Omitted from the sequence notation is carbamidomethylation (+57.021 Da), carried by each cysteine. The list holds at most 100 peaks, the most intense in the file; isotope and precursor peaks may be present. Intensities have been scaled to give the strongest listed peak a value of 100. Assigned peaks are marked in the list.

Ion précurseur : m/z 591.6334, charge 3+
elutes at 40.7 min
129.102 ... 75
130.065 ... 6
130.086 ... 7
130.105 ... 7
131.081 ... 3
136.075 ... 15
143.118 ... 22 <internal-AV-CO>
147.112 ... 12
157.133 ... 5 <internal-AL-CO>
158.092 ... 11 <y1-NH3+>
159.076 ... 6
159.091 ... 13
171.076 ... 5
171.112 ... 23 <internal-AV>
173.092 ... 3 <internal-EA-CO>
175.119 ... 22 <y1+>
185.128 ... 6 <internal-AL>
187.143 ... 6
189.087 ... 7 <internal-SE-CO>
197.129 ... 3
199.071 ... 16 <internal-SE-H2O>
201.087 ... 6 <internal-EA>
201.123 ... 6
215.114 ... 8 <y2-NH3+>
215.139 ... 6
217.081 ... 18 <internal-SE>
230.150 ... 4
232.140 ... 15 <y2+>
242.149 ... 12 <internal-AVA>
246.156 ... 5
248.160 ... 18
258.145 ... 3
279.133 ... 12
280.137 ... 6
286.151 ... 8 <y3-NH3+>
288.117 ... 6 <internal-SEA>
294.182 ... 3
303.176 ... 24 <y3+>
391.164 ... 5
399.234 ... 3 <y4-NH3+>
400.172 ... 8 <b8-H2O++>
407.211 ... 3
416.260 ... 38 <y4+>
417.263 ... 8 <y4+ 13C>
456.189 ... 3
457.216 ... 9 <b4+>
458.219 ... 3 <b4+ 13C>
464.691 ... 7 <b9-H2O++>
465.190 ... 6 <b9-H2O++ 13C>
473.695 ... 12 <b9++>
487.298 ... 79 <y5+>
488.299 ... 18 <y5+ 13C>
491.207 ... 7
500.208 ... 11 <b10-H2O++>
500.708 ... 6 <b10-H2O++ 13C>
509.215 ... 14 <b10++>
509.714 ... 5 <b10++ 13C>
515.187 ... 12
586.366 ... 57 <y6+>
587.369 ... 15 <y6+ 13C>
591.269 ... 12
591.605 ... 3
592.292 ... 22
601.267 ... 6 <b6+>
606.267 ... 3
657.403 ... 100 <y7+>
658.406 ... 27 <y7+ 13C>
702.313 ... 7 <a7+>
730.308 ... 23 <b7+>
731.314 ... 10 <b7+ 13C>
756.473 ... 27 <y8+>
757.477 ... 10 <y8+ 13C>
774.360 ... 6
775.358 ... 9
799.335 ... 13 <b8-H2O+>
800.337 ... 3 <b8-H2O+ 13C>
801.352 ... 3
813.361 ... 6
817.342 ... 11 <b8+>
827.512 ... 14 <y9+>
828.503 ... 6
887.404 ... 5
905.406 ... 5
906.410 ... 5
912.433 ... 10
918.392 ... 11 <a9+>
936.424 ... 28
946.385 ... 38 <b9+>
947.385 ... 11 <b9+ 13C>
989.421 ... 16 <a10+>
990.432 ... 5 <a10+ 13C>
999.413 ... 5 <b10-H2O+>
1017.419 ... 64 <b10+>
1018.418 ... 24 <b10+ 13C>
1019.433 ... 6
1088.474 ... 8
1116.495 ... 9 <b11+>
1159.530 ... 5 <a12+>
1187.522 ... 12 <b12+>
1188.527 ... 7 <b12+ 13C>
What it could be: {"GRQDGSESEAVAVALAGR": "secure"}
PTMs: none; Monoisotopic mass: 1771.8813 Da; Explained intensity: 71%; Cleavages seen: 13 of 17; From protein: Rho GTPase-activating protein 45 (ARHGAP45, Q92619); Position in protein: 873-890; Neutral mass: 1771.878 Da

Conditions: Sampled organism(s): Homo sapiens. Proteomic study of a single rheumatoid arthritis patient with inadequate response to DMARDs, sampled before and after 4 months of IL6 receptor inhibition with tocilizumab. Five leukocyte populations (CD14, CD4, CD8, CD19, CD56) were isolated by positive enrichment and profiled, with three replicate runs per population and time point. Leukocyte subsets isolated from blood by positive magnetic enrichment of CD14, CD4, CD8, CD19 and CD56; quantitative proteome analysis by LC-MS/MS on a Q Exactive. Sample conditions: clinical group: rheumatoid arthritis; material: CD14+ monocytes; treatment: tocilizumab; time: 4 months; method: LC-MS/MS Q Exactive. Enzymatic digestion was performed using trypsin. The method of fragmentation was HCD.